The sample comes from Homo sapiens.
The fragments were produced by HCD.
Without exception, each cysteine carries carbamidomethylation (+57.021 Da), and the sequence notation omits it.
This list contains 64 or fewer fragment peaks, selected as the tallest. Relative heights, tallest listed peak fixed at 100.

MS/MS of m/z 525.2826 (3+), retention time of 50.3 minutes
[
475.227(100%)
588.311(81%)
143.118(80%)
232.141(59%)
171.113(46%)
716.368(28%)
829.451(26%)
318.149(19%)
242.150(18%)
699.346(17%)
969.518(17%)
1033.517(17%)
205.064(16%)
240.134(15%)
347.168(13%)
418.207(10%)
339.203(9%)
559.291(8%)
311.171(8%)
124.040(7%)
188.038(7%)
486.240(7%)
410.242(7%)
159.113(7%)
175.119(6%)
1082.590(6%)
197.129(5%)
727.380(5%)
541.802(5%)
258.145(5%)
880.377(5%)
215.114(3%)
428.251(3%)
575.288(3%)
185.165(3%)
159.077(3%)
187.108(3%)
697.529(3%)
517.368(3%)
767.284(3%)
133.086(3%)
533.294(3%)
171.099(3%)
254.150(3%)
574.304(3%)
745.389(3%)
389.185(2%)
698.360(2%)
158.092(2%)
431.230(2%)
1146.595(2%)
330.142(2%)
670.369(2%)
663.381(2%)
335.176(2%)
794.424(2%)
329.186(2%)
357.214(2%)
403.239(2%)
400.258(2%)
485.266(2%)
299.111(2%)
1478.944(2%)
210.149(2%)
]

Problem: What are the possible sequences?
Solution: GIASVLGM[+15.9949]LQLGADGR (high)

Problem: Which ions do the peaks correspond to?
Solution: 475.227 y5 | 588.311 y6 | 143.118 a2 | 232.141 y2 | 171.113 b2 | 716.368 y7 | 829.451 y8 | 318.149 int. LGM[+15.9949] | 242.150 b3 | 699.346 y7-17 | 969.518 b10-17 | 1033.517 y10 | 205.064 int. GM[+15.9949] | 240.134 int. ASV-18 | 347.168 y3 | 418.207 y4 | 311.171 b4-18 | 410.242 b5-18 | 159.113 int. SV-28 | 175.119 y1 | 1082.590 b11-17 | 727.380 b8-18 | 258.145 int. ASV | 215.114 y2-17 | 428.251 b5 | 159.077 int. AS | 187.108 int. SV | 745.389 b8 | 389.185 int. M[+15.9949]LQ | 698.360 y7-18 | 158.092 y1-17 | 431.230 int. LGM[+15.9949]L | 1146.595 y11 | 330.142 y3-17 | 329.186 b4 | 357.214 int. SVLG | 400.258 a5